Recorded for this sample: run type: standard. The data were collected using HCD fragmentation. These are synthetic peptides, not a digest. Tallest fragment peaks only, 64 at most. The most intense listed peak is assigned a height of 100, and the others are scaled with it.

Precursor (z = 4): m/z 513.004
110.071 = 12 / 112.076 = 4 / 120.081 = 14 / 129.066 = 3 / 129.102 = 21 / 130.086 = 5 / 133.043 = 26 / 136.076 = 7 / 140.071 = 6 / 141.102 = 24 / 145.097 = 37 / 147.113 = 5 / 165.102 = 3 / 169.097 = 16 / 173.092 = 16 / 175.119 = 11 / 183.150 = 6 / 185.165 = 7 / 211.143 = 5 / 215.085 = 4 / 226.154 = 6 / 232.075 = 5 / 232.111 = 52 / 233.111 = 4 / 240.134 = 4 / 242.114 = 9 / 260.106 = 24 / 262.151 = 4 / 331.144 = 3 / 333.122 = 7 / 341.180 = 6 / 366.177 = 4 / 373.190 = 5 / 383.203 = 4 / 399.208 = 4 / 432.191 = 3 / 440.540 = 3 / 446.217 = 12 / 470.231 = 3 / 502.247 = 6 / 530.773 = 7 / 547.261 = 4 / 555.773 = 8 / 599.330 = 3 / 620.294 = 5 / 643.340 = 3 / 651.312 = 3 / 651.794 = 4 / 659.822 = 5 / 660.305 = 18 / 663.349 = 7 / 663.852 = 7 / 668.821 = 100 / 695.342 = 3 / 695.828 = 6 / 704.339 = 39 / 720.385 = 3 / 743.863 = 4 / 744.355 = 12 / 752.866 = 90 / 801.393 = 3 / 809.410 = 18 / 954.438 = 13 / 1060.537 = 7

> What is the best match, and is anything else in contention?
- TAC(+57.02)VLPAPERPSQENHSR [0.99]

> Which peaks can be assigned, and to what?
175.12 -> y1, 262.15 -> y2, 399.21 -> y3, 954.44 -> y8, 555.77 -> y9²⁺, 620.29 -> y10²⁺, 668.82 -> y11²⁺, 446.22 -> y11³⁺, 704.34 -> y12²⁺, 752.87 -> y13²⁺, 502.25 -> y13³⁺, 809.41 -> y14²⁺, 173.09 -> b2, 333.12 -> b3, 432.19 -> b4, 547.26 -> y9-NH3²⁺, 659.82 -> y11-H2O²⁺, 660.31 -> y11-NH3²⁺, 695.83 -> y12-NH3²⁺, 743.86 -> y13-H2O²⁺, 744.36 -> y13-NH3²⁺, 145.10 -> a2, 141.10 -> int. PA-CO, 169.10 -> int. PA, 183.15 -> int. LP-CO, 211.14 -> int. LP, 232.08 -> int. AC(+57.02), 232.11 -> int. C(+57.02)V-CO, 260.11 -> int. C(+57.02)V, 331.14 -> int. AC(+57.02)V, 373.19 -> int. C(+57.02)VL, 383.20 -> int. PER, 695.34 -> int. PERPSQ, 110.07 -> imm H, 133.04 -> imm C(cam)

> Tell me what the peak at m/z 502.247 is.
For m/z 502.247, the assignment is y13³⁺: the last 13 residues (PAPERPSQENHSR), charge 3+.